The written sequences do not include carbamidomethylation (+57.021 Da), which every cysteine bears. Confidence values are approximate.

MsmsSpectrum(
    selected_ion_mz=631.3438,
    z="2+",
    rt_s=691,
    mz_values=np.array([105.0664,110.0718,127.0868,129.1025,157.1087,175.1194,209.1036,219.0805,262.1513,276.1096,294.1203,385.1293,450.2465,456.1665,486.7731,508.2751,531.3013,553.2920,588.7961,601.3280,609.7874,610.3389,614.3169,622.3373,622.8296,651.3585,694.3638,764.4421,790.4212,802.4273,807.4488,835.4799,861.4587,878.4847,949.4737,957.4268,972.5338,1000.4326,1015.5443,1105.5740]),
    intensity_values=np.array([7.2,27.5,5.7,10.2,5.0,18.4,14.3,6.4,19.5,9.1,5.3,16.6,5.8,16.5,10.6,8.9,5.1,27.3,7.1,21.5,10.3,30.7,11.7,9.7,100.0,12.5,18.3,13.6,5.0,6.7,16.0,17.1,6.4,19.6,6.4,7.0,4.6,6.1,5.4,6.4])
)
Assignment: RRLEQEQFR 0.98
Precursor mass error: +3.4 ppm; Intensity explained: 32%; Bond coverage: 4 of 8; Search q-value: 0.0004; Protein: Putative Outer membrane efflux protein (NITINOP_0562, A0A0S4KV70); Protein positions: 251-259; Measured neutral mass: 1260.673 Da; Stretches of unproven order: L3-E6, Q7-F8
Peak assignments: 157.11 (y1-H2O) | 175.12 (y1) | 450.25 (y3) | 553.29 (y8 2+) | 622.34 (p-H2O 2+) | 622.83 (p-NH3 2+) | 949.47 (y7) | 1105.57 (y8)

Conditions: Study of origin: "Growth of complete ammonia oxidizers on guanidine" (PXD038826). The biological material was derived from Candidatus Nitrospira inopinata. Enzymatic digestion was performed using trypsin. The fragmentation method was HCD, and the measurements were made on Q Exactive HF.